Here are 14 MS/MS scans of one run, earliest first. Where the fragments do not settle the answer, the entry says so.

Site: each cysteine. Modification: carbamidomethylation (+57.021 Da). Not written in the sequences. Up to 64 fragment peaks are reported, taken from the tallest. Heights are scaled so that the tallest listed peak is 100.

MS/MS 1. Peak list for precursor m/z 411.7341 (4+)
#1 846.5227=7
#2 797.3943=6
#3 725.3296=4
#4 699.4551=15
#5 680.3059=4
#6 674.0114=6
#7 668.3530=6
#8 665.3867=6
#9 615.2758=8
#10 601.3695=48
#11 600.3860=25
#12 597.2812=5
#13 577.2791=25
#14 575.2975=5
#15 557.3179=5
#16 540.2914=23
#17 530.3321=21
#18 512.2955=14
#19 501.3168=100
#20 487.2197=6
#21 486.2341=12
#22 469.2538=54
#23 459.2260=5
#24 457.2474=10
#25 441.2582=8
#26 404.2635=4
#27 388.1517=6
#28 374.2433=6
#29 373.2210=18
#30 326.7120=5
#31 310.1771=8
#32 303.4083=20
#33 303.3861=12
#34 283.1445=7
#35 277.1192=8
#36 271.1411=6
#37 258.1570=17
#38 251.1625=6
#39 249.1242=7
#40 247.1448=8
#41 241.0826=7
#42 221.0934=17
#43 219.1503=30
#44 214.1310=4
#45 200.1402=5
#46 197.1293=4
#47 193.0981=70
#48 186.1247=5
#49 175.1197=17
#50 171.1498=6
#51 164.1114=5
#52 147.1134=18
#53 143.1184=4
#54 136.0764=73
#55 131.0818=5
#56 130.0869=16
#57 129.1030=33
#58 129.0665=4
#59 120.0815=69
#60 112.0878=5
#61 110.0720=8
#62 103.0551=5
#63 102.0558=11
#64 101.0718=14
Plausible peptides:
1. RTPGGAQEFVVPTRK picked at isotope +1, very high
Labelled peaks: immonium Q 101.0718 | immonium E 102.0558 | immonium R-NH3 112.0878 | immonium F 120.0815 | y1-H2O 129.1030 | y1-NH3 130.0869 | y1 147.1134 | y4^2 251.1625 | b2 258.1570 | y3 404.2635 | a5 441.2582 | b5 469.2538 | y4 501.3168 | a6 512.2955 | b6 540.2914 | y5 600.3860 | b7 668.3530 | y6 699.4551 | b8 797.3943 | y7 846.5227

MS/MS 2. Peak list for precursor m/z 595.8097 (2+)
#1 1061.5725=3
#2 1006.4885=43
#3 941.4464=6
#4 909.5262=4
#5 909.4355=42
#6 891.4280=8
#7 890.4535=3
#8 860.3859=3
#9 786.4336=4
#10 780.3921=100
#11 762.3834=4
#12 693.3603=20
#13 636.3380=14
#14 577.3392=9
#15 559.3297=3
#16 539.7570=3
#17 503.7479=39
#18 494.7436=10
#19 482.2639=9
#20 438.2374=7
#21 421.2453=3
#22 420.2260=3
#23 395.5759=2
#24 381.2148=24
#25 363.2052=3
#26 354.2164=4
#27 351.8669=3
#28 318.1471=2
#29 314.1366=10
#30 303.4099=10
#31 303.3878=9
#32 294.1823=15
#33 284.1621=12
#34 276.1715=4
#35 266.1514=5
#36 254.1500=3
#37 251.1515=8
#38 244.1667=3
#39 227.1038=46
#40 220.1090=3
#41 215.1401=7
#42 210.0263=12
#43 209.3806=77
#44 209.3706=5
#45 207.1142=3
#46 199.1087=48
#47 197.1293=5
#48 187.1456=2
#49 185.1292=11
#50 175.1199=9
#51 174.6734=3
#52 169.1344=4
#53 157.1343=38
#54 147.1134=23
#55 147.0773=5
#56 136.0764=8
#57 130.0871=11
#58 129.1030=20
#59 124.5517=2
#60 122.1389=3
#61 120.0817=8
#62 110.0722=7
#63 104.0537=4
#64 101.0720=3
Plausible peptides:
1. ALPESGPTGSFK, very high
Labelled peaks: immonium F 120.0817 | y1-H2O 129.1030 | y1-NH3 130.0871 | y1 147.1134 | a2 157.1343 | b2 185.1292 | int(PT) 199.1087 | int(PE) 227.1038 | y2-H2O 276.1715 | y2 294.1823 | int(PES) 314.1366 | y3-H2O 363.2052 | y3 381.2148 | y4-H2O 420.2260 | y4 438.2374 | y10-H2O^2 494.7436 | y10^2 503.7479 | y6 636.3380 | y7 693.3603 | y8-H2O 762.3834 | y8 780.3921 | y9-H2O 891.4280 | y9 909.4355 | y10 1006.4885

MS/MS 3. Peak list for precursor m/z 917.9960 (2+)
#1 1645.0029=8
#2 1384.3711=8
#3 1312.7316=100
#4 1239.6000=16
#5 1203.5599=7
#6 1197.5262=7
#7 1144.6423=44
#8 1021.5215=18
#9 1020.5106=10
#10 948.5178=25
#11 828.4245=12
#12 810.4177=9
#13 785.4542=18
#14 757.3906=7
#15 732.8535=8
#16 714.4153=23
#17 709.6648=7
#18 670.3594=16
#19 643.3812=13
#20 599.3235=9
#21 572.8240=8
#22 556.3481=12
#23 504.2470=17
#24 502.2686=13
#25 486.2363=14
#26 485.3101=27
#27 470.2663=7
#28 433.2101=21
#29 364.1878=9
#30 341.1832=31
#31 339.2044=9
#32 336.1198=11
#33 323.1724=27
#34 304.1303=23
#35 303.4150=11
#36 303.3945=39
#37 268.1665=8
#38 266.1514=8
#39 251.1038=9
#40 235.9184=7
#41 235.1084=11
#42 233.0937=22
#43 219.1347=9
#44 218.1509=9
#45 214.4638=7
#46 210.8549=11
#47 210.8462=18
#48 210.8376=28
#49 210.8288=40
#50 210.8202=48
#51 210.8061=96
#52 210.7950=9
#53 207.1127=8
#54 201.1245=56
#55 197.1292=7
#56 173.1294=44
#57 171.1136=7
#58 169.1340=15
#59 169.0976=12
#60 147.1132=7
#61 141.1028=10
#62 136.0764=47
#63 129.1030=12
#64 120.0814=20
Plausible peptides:
1. TVYSAPAPVYAASAPAVAK picked at isotope +1, very high
Labelled peaks: y1-H2O 129.1030 | immonium Y 136.0764 | y1 147.1132 | a2 173.1294 | b2 201.1245 | y2 218.1509 | int(PAP) 266.1514 | int(APV) 268.1665 | int(APAV) 339.2044 | b3 364.1878 | b4-H2O 433.2101 | y5 485.3101 | int(PVYAA) 502.2686 | b5-H2O 504.2470 | y6 556.3481 | y12^2 572.8240 | int(PAPVYA) 599.3235 | y7 643.3812 | y8 714.4153 | y9 785.4542 | y10 948.5178 | y12 1144.6423 | y14 1312.7316

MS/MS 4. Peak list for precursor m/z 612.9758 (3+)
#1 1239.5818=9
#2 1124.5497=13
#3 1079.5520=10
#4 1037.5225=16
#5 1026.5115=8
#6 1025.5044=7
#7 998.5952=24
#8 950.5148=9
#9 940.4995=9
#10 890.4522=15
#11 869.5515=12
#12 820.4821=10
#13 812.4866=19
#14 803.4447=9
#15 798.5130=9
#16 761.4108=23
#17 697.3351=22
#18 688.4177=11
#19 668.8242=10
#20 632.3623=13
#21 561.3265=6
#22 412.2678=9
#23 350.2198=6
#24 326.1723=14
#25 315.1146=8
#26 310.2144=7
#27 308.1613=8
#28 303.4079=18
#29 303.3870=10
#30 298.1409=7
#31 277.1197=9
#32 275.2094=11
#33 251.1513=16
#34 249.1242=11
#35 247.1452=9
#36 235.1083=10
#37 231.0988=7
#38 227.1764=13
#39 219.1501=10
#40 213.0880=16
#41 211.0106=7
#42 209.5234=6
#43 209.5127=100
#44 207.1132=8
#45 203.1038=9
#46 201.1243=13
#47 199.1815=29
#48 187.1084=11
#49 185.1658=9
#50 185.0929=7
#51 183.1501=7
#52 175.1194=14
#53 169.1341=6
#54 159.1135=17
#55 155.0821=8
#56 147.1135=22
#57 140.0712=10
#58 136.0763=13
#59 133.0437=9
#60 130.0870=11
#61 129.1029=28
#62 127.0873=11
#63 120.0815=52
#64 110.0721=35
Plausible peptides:
1. ETLVGPCEFDYLHKK picked at isotope +1, very high
Labelled peaks: immonium H 110.0721 | immonium F 120.0815 | y1-H2O 129.1029 | y1-NH3 130.0870 | immonium C(cam) 133.0437 | immonium Y 136.0763 | y1 147.1135 | a2 203.1038 | b2-H2O 213.0880 | b2 231.0988 | y2 275.2094 | int(GPC) 315.1146 | b3-H2O 326.1723 | y3 412.2678 | y10^2 668.8242 | y5 688.4177 | y11^2 697.3351 | y6 803.4447 | y7 950.5148 | y8 1079.5520 | y9 1239.5818

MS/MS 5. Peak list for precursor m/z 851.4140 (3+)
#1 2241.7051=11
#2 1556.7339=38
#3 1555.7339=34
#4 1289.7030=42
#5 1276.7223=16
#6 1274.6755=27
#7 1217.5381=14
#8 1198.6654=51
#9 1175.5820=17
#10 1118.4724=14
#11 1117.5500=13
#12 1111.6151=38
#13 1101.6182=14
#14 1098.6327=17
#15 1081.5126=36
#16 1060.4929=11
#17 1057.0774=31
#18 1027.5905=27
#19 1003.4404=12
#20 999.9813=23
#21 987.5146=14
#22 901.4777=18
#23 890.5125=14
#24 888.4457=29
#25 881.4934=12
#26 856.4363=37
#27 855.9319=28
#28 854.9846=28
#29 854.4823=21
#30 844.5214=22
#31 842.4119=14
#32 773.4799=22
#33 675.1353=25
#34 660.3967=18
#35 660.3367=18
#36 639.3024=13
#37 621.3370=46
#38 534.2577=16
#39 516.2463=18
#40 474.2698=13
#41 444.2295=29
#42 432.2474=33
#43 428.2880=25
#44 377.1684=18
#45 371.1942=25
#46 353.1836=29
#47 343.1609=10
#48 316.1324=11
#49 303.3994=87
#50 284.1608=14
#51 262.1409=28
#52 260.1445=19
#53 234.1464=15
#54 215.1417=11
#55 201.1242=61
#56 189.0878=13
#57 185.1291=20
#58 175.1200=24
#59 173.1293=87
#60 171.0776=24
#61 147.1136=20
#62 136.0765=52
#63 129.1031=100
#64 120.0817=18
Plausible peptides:
1. SLTSYPSMKPQLVN[Deamidated]NYSYVDDK picked at isotope +2, high
Labelled peaks: y1-H2O 129.1031 | immonium Y 136.0765 | y1 147.1136 | a2 173.1293 | y3^2 189.0878 | b2 201.1242 | y2 262.1409 | b3-H2O 284.1608 | int(PSM) 316.1324 | b4-H2O 371.1942 | y3 377.1684 | int(PSMK) 444.2295 | b5-H2O 534.2577 | y5 639.3024 | y14^2 842.4119 | y17^2 999.9813 | y8 1003.4404 | y18^2 1081.5126 | y9 1118.4724 | y10 1217.5381 | y13 1555.7339 | y13 isotope 1556.7339

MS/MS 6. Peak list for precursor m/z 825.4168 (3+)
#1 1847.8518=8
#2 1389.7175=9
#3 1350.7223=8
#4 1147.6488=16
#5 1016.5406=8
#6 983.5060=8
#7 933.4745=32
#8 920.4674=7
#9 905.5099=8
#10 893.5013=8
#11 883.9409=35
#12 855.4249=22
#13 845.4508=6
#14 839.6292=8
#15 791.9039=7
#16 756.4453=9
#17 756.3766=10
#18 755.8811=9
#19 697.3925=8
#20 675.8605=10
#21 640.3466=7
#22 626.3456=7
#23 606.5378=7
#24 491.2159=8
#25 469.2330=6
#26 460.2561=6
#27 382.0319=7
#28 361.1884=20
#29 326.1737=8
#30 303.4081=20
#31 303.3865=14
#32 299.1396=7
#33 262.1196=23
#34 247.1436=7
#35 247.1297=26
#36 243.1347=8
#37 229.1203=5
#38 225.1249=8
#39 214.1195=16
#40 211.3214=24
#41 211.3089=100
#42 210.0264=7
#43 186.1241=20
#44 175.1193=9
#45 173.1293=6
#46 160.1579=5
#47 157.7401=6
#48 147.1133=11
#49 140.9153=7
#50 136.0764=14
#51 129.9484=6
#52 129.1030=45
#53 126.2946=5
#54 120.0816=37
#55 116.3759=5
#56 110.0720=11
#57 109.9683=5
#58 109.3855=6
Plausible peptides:
1. RATITVNHSGELACAQGVVFN[Deamidated]VE picked at isotope +1, moderate
2. RATITVNHSGELACAQGVVFNVE picked at isotope +2, very low
Labelled peaks, taking the likeliest candidate: immonium H 110.0720 | immonium F 120.0816 | y2-H2O 229.1203 | y2 247.1297 | y4-H2O 491.2159 | b12^2 640.3466 | b13^2 675.8605 | b14^2 755.8811 | b14^2 isotope 756.3766 | b7 756.4453 | b16^2 855.4249 | b17^2 883.9409 | b8 893.5013 | b18^2 933.4745 | b13 1350.7223

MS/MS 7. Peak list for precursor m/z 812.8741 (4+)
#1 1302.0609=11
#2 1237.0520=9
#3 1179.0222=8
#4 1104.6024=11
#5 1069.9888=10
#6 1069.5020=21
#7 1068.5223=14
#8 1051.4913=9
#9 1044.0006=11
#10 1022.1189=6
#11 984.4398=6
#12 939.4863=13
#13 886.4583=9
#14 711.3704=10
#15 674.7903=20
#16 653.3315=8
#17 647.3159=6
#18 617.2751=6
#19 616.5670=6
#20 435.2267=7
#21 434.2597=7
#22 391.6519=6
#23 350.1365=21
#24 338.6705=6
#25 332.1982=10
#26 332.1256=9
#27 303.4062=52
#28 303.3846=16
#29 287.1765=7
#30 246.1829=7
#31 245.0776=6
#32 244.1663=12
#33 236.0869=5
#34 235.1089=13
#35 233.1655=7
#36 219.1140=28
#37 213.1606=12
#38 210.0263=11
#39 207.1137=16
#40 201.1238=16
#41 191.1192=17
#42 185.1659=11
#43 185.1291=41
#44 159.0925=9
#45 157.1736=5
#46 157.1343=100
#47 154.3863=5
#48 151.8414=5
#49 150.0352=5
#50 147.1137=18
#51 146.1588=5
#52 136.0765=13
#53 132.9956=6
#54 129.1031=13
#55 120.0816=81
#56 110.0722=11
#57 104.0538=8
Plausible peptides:
1. AIFSDLEDGYGLNHEYMSHEEVYNSTVK picked at isotope +1, high
2. AIFSDLEDGYGLN[Deamidated]HEYMSHEEVYNSTVK, very low
Labelled peaks, taking the likeliest candidate: immonium M 104.0538 | immonium H 110.0722 | immonium F 120.0816 | y1-H2O 129.1031 | immonium Y 136.0765 | y1 147.1137 | a2 157.1343 | b2 185.1291 | int(TV) 201.1238 | int(FS-CO) 207.1137 | int(FS) 235.1089 | int(ED) 245.0776 | y2 246.1829 | int(FSD-H2O) 332.1256 | b3 332.1982 | int(FSD) 350.1365 | y4 434.2597 | y6 711.3704 | y8 939.4863 | y9-NH3 1051.4913 | y9 1068.5223 | y20^2 1179.0222

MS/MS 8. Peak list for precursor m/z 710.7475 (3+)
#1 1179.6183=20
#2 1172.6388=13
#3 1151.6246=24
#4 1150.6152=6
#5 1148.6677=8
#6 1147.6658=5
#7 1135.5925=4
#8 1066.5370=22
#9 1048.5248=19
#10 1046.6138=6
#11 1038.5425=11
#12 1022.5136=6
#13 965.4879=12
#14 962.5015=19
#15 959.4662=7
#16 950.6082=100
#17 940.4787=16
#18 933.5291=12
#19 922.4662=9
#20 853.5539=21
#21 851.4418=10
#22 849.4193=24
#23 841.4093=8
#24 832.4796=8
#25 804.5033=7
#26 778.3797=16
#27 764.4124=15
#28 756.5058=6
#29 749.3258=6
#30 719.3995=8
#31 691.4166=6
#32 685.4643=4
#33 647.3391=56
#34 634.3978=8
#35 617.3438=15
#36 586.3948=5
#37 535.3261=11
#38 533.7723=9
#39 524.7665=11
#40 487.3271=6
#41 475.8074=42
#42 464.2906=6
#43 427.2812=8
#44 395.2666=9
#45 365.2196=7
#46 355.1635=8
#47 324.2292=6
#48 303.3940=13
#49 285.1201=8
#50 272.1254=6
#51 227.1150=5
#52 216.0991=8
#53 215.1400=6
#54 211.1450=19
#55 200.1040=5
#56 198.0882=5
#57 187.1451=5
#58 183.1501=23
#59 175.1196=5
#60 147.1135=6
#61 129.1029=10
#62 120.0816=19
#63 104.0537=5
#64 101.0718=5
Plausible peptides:
1. SRPYLFSNTLPPAVVAVGLK picked at isotope +1, very high
Labelled peaks: immonium F 120.0816 | y1-H2O 129.1029 | y1 147.1135 | int(LP-CO) 183.1501 | int(TL-CO) 187.1451 | int(NT-H2O) 198.0882 | int(LP) 211.1450 | int(TL) 215.1400 | int(NT) 216.0991 | b2-NH3 227.1150 | int(PPAV) 365.2196 | y9^2 427.2812 | int(PPAVV) 464.2906 | y10^2 475.8074 | y5 487.3271 | b9-H2O^2 524.7665 | b9^2 533.7723 | int(PPAVVA) 535.3261 | y6 586.3948 | b5 617.3438 | y7 685.4643 | y8 756.5058 | b6 764.4124 | b7 851.4418 | y9 853.5539 | y10 950.6082 | b8 965.4879 | a9 1038.5425 | b9-H2O 1048.5248 | b9 1066.5370 | a10 1151.6246 | b10 1179.6183

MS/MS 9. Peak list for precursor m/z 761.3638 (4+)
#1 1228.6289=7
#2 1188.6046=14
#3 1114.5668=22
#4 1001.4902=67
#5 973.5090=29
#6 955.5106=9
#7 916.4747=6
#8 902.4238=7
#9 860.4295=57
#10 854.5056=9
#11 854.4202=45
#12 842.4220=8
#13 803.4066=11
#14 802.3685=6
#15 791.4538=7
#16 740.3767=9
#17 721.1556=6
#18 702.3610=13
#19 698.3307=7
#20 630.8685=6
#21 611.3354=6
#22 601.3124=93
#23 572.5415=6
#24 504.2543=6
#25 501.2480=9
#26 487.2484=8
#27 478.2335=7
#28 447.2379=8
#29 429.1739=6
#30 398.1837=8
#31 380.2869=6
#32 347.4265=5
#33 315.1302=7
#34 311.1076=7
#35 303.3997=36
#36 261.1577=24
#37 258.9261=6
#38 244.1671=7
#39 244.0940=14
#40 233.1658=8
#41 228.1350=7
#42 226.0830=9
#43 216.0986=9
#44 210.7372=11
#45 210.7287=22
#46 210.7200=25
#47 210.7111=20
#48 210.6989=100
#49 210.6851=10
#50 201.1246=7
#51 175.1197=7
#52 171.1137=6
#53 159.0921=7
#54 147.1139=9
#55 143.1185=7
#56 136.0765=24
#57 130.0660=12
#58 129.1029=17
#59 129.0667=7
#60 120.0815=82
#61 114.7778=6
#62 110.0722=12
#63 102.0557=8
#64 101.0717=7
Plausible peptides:
1. GVFHGLENFINEAN[Deamidated]YM[Oxidation]SQIGTTPGWGGK picked at isotope +1, low
2. GVFHGLENFINEANYM[Oxidation]SQIGTTPGWGGK picked at isotope +2, very low
3. GVFHGLENFIN[Deamidated]EANYM[Oxidation]SQIGTTPGWGGK picked at isotope +1, very low
Labelled peaks, taking the likeliest candidate: immonium Q 101.0717 | immonium E 102.0557 | immonium H 110.0722 | immonium F 120.0815 | a2 129.1029 | immonium Y 136.0765 | int(GL-CO) 143.1185 | y1 147.1139 | immonium W 159.0921 | int(GL) 171.1137 | int(SQ) 216.0986 | int(EN-H2O) 226.0830 | int(IN) 228.1350 | int(EN) 244.0940 | y3 261.1577 | int(YM[Oxidation]) 311.1076 | int(NEA) 315.1302 | int(PGWG) 398.1837 | y4 447.2379 | b9^2 501.2480 | y5 504.2543 | y6 601.3124 | b6 611.3354 | y7 702.3610 | b7 740.3767 | y8 803.4066 | y9-H2O 842.4220 | b8 854.4202 | y9 860.4295 | y10-H2O 955.5106 | y10 973.5090 | b9 1001.4902 | b10 1114.5668 | y12 1188.6046 | b11 1228.6289

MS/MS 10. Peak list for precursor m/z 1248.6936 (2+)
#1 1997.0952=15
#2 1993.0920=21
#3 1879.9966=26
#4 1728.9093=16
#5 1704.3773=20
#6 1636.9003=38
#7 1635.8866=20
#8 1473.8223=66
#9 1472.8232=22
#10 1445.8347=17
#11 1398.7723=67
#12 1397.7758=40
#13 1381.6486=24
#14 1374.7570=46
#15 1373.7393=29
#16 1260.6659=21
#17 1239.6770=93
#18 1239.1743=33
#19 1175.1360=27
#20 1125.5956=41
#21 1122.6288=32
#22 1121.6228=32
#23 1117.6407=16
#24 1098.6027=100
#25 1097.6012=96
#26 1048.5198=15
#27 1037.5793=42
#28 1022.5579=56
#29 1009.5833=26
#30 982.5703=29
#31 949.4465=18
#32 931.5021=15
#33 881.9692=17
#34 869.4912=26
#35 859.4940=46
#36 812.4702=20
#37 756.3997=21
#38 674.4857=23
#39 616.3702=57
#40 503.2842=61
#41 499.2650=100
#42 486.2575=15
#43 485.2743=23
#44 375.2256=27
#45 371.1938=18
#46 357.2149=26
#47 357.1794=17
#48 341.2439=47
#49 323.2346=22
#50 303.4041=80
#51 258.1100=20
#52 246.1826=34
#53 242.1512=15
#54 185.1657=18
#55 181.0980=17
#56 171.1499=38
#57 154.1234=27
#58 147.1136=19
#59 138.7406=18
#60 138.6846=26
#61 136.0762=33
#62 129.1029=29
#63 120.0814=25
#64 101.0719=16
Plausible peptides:
1. NRLDKELIDYIVYGSVIQEVK picked at isotope +2, very high
Labelled peaks: immonium Q 101.0719 | y1-H2O 129.1029 | immonium Y 136.0762 | y1 147.1136 | int(IQ) 242.1512 | y2 246.1826 | int(QE) 258.1100 | int(QEV) 357.1794 | y3-H2O 357.2149 | int(IQE) 371.1938 | y3 375.2256 | y4-H2O 485.2743 | y4-NH3 486.2575 | b4 499.2650 | y4 503.2842 | y5 616.3702 | b6 756.3997 | y8 859.4940 | b7 869.4912 | b16-NH3^2 931.5021 | b8 982.5703 | y9 1022.5579 | b9 1097.6012 | b9 isotope 1098.6027 | y10 1121.6228 | y10 isotope 1122.6288 | p-NH3^2 1239.1743 | p-NH3^2 isotope 1239.6770 | b10 1260.6659 | b11 1373.7393 | y12 1397.7758 | y12 isotope 1398.7723 | b12 1472.8232 | b12 isotope 1473.8223 | b13 1635.8866 | b13 isotope 1636.9003

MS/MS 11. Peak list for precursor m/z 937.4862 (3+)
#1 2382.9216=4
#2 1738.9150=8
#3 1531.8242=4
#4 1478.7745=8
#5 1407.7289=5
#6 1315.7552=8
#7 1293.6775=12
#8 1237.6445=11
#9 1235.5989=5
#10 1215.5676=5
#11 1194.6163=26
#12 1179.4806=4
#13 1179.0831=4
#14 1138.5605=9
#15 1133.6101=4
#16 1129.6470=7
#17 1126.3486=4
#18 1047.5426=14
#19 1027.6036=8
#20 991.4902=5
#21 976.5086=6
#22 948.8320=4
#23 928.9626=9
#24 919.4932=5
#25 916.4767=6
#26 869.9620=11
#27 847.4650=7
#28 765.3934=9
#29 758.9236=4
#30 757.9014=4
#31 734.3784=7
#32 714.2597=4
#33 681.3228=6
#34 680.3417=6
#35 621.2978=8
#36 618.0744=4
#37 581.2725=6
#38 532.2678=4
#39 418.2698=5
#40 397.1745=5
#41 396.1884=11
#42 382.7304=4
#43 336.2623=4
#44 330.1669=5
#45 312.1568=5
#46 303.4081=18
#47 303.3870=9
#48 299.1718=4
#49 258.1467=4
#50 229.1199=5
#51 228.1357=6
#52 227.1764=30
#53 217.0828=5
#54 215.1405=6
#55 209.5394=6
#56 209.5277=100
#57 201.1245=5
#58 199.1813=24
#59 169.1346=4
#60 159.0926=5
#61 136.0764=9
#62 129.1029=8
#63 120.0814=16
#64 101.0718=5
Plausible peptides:
1. ILIDTGDEDVPQYIAHLGDVLQQEK picked at isotope +1, high
Labelled peaks: immonium Q 101.0718 | y1-H2O 129.1029 | immonium Y 136.0764 | a2 199.1813 | b2 227.1764 | y2-H2O 258.1467 | int(DVP) 312.1568 | int(IDT) 330.1669 | y4 532.2678 | y15^2 869.9620 | y8 916.4767 | y16^2 919.4932 | b22-H2O^2 1194.6163 | y22^2 1235.5989 | y11 1237.6445 | y15 1738.9150

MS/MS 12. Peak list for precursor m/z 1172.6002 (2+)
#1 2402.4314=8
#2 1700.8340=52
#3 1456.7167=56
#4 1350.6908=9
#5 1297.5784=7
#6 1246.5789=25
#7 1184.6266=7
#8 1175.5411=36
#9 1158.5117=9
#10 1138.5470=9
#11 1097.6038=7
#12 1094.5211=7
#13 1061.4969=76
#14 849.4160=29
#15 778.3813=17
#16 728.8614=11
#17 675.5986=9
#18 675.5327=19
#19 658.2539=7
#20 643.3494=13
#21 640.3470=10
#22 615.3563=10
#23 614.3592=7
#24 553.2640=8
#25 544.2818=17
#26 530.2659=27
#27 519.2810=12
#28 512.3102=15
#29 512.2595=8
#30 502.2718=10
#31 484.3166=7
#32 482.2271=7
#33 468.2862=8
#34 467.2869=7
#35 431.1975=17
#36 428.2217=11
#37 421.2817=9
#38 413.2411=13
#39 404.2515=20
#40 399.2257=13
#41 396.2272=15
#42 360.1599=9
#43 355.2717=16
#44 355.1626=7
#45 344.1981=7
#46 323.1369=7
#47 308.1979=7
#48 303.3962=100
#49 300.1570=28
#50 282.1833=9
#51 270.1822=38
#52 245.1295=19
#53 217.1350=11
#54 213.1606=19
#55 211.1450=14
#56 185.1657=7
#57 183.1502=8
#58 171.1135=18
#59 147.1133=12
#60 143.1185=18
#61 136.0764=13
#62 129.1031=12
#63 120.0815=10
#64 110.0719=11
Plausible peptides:
1. VLGIEMPFPLANPDACVDSGLK picked at isotope +1, very high
Labelled peaks: immonium F 120.0815 | y1-H2O 129.1031 | int(LG-CO) 143.1185 | y1 147.1133 | int(LG) 171.1135 | int(PL-CO) 183.1502 | a2 185.1657 | int(PL) 211.1450 | b2 213.1606 | int(PF-CO) 217.1350 | int(PF) 245.1295 | b3 270.1822 | int(PLA) 282.1833 | int(GIE) 300.1570 | int(PLAN) 396.2272 | y4 404.2515 | int(LGIE) 413.2411 | int(GIEM) 431.1975 | a5 484.3166 | b5 512.3102 | y5 519.2810 | a6 615.3563 | int(PFPLAN) 640.3470 | b6 643.3494 | int(PDACVD) 658.2539 | y14^2 728.8614 | y7 778.3813 | y8 849.4160 | y10 1061.4969 | b10 1097.6038 | y11-NH3 1158.5117 | y11 1175.5411 | y12 1246.5789 | y14 1456.7167 | y16 1700.8340

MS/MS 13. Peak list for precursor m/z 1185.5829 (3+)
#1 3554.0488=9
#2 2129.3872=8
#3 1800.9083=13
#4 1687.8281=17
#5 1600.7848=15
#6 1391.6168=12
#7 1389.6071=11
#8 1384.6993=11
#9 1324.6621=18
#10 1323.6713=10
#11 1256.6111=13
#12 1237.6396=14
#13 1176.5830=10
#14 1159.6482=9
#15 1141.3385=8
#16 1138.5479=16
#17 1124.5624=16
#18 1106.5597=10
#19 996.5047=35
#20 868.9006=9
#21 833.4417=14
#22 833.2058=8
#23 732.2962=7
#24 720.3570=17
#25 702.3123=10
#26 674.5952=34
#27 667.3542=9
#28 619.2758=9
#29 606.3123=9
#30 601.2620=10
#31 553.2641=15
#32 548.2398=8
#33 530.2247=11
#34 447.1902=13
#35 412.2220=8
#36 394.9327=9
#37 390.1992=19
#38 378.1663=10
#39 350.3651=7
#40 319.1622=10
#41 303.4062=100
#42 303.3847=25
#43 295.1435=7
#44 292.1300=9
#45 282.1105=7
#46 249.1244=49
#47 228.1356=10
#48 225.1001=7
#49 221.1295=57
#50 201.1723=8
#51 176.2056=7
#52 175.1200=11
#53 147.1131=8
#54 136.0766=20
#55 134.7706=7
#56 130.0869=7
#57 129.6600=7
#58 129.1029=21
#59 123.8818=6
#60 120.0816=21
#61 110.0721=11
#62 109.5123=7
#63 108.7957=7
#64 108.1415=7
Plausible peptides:
1. TFESTATGLTAAQCSQVLSSEFLQYLNEDSKK picked at isotope +1, moderate
2. TFESTATGLTAAQCSQ[Deamidated]VLSSEFLQYLNEDSKK, very low
Labelled peaks, taking the likeliest candidate: immonium F 120.0816 | y1-H2O 129.1029 | y1-NH3 130.0869 | immonium Y 136.0766 | y1 147.1131 | a2 221.1295 | int(QV) 228.1356 | b2 249.1244 | int(QY) 292.1300 | y5-NH3^2 295.1435 | b3 378.1663 | b4-H2O 447.1902 | b5-H2O 548.2398 | y5 606.3123 | b6-H2O 619.2758 | y6 720.3570 | y7 833.4417 | y8 996.5047 | y9-H2O 1106.5597 | y9 1124.5624 | y10 1237.6396 | y11 1384.6993 | y13 1600.7848 | y14 1687.8281 | y15 1800.9083

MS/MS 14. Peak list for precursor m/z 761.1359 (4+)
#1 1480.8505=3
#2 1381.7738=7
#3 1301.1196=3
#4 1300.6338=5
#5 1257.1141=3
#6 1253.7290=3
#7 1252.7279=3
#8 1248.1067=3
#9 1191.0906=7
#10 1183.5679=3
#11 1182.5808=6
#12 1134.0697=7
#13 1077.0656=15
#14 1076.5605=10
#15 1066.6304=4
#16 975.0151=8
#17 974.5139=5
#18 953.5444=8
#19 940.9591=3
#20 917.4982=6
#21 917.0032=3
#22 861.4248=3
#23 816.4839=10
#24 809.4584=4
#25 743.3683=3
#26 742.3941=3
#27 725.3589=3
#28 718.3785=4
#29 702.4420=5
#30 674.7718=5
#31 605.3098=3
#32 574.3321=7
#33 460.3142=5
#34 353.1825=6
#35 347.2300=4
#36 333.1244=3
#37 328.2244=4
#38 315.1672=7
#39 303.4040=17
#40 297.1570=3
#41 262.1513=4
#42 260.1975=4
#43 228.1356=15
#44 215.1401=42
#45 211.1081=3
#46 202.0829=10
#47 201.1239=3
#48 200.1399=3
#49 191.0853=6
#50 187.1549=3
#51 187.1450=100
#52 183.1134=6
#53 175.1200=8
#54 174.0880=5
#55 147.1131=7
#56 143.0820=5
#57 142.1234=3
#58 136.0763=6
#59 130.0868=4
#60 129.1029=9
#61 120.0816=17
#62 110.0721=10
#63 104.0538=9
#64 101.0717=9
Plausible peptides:
1. TIINSMNDGFDSQHVESVLHNLELSLK picked at isotope +1, high
Labelled peaks: immonium Q 101.0717 | immonium M 104.0538 | immonium H 110.0721 | immonium F 120.0816 | y1-H2O 129.1029 | y1-NH3 130.0868 | y1 147.1131 | int(NS-CO) 174.0880 | int(LS-H2O) 183.1134 | a2 187.1450 | int(IN-CO) 200.1399 | int(LS) 201.1239 | int(NS) 202.0829 | b2 215.1401 | int(IN) 228.1356 | y2 260.1975 | int(INS-H2O) 297.1570 | int(INS) 315.1672 | b3 328.2244 | int(NSM) 333.1244 | y3 347.2300 | y4 460.3142 | y6 702.4420 | y14^2 809.4584 | y7 816.4839 | y16^2 917.0032 | y16^2 isotope 917.4982 | y8 953.5444 | y17^2 974.5139 | y17^2 isotope 975.0151 | y9 1066.6304 | y19^2 1076.5605 | y19^2 isotope 1077.0656 | y20^2 1134.0697 | y21-NH3^2 1182.5808 | y21^2 1191.0906 | y22-NH3^2 1248.1067 | y11 1252.7279 | y11 isotope 1253.7290 | y12 1381.7738 | y13 1480.8505

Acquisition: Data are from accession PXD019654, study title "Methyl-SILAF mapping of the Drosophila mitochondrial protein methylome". Organism of origin: Drosophila melanogaster. Proteolysis: trypsin. Dissociation method: HCD.